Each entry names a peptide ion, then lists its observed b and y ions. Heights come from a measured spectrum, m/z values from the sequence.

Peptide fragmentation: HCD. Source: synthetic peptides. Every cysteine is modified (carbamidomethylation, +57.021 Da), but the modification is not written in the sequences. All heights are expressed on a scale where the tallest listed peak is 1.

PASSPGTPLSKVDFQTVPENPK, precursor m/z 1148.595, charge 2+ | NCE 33
<peaks>
147.113;0.060 = y1
169.097;0.070 = b2
244.166;0.250 = y2
256.129;0.140 = b3
343.161;0.150 = b4
358.208;0.210 = y3
440.214;0.040 = b5
487.251;0.050 = y4
584.304;1.000 = y5
598.283;0.080 = b7
683.372;0.100 = y6
784.420;0.060 = y7
849.957;0.050 = y15^2
895.452;0.070 = b10
905.473;0.040 = b18^2
912.479;0.050 = y8
977.518;0.200 = y18^2
1059.547;0.090 = y9
1174.574;0.080 = y10
1237.642;0.050 = b13
1273.642;0.080 = y11
1401.737;0.050 = y12
1488.769;0.030 = y13
1613.817;0.040 = b16
1698.906;0.140 = y15
1712.885;0.090 = b17
</peaks>

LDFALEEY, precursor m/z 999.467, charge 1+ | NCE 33
<peaks>
182.081;0.220 = y1
229.118;0.270 = b2
311.124;0.070 = y2
376.187;1.000 = b3
440.166;0.030 = y3
447.224;0.910 = b4
553.250;0.020 = y4
560.308;0.140 = b5
689.350;0.070 = b6
818.393;0.020 = b7
</peaks>

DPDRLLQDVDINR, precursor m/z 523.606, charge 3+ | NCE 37
<peaks>
175.119;0.220 = y1
213.087;0.060 = b2
242.611;0.060 = b4^2
289.162;0.160 = y2
299.153;0.040 = b5^2
355.695;0.040 = b6^2
402.246;0.670 = y3
419.725;0.100 = b7^2
477.238;0.030 = b8^2
484.215;0.240 = b4
517.273;1.000 = y4
597.299;0.310 = b5
616.341;0.390 = y5
621.352;0.060 = y10^2
678.865;0.130 = y11^2
710.383;0.260 = b6
727.392;0.050 = y12^2
731.368;0.500 = y6
838.442;0.250 = b7
859.427;0.120 = y7
953.469;0.170 = b8
972.511;0.020 = y8
1052.537;0.020 = b9
</peaks>

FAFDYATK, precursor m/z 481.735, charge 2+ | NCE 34
<peaks>
147.113;0.190 = y1
219.113;0.480 = b2
248.160;0.580 = y2
319.198;0.370 = y3
372.682;0.020 = y6^2
481.208;0.010 = b4
482.261;0.590 = y4
597.288;0.350 = y5
744.356;1.000 = y6
815.393;0.580 = y7
</peaks>

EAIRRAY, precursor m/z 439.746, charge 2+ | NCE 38
<peaks>
182.081;0.620 = y1
201.087;0.260 = b2
253.118;0.140 = y2
313.690;0.660 = b5^2
339.706;0.110 = y5^2
349.209;0.960 = b6^2
375.224;1.000 = y6^2
409.219;0.420 = y3
470.272;0.130 = b4
</peaks>

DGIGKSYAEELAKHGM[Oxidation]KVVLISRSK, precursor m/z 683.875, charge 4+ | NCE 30
<peaks>
147.113;0.474 = y1
286.140;0.053 = b3
401.761;0.105 = y7^2
451.295;0.053 = y8^2
457.603;0.105 = y12^3
471.256;0.105 = b5
477.278;0.263 = y4
525.741;0.105 = b10^2
590.362;0.631 = y5
604.689;0.105 = y16^3
611.305;0.421 = b17^3
644.328;0.631 = b18^3
671.382;0.105 = y18^3
677.351;0.631 = b19^3
685.900;0.211 = y12^2
703.446;0.895 = y6
715.045;0.158 = b20^3
749.948;0.105 = y13^2
754.747;0.211 = y20^3
785.466;0.263 = y14^2
802.515;1.000 = y7
816.453;0.474 = y22^3
842.009;0.105 = y15^2
901.583;0.158 = y8
921.431;0.158 = b9
1050.474;0.158 = b10
</peaks>

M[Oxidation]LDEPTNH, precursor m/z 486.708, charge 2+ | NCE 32
<peaks>
156.077;0.660 = y1
234.614;0.080 = y4^2
261.127;0.250 = b2
270.120;0.280 = y2
371.167;0.180 = y3
376.154;0.190 = b3
468.220;1.000 = y4
597.263;0.220 = y5
712.290;0.600 = y6
</peaks>

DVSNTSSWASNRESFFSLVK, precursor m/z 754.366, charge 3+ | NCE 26
<peaks>
147.113;0.078 = y1
215.103;0.312 = b2
302.135;0.047 = b3
517.225;0.047 = b5
657.346;0.078 = y11^2
692.865;0.094 = y12^2
785.904;0.078 = y13^2
829.420;0.156 = y14^2
872.936;0.359 = y15^2
923.460;0.281 = y16^2
980.482;0.219 = y17^2
1023.998;1.000 = y18^2
</peaks>

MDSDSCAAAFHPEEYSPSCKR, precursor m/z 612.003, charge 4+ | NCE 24
<peaks>
175.119;0.091 = y1
247.075;0.864 = b2
324.168;0.182 = y5^2
334.107;0.136 = b3
367.684;0.114 = y6^2
449.134;0.136 = b4
449.216;0.114 = y7^2
463.879;0.045 = y11^3
512.901;0.045 = y12^3
536.166;0.045 = b5
536.581;0.045 = y13^3
550.277;0.045 = y4
560.260;0.159 = y14^3
583.939;0.136 = y15^3
626.785;0.364 = y10^2
637.282;0.386 = y16^3
647.329;0.295 = y5
666.293;0.591 = y17^3
695.314;0.227 = y11^2
696.196;0.023 = b6
704.635;0.273 = y18^3
733.646;1.000 = y19^3
767.233;0.045 = b7
768.849;0.364 = y12^2
771.988;0.841 = y20^3
774.790;0.091 = b14^2
804.367;0.591 = y13^2
839.886;0.886 = y14^2
875.404;1.000 = y15^2
955.420;0.386 = y16^2
998.936;0.318 = y17^2
1056.449;0.045 = y18^2
1252.563;0.045 = y10
</peaks>

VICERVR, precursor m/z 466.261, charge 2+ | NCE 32
<peaks>
175.119;1.000 = y1
213.160;0.431 = b2
274.187;0.157 = y2
280.169;0.039 = y4^2
360.185;0.490 = y5^2
373.190;0.059 = b3
416.727;0.941 = y6^2
430.288;0.196 = y3
559.331;0.157 = y4
658.334;0.373 = b5
719.362;0.824 = y5
757.403;0.216 = b6
832.446;0.157 = y6
</peaks>

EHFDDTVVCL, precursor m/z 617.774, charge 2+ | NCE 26
<peaks>
132.102;0.080 = y1
267.109;0.030 = b2
292.133;1.000 = y2
391.201;0.150 = y3
414.177;0.030 = b3
422.677;0.040 = b7^2
472.211;0.070 = b8^2
644.231;0.040 = b5
745.279;0.160 = b6
844.347;0.620 = b7
943.416;0.870 = b8
1103.446;0.110 = b9
</peaks>

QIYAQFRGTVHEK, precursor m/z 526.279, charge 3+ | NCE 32
<peaks>
147.113;0.210 = y1
207.111;0.100 = y3^2
242.150;0.060 = b2
276.155;0.170 = y2
413.214;0.110 = y3
413.730;0.030 = y7^2
487.264;0.140 = y8^2
533.277;0.030 = b9^2
551.294;0.270 = y9^2
586.812;0.670 = y10^2
604.309;0.060 = b5
668.344;1.000 = y11^2
670.352;0.060 = y6
715.862;0.070 = b12^2
724.886;0.070 = y12^2
</peaks>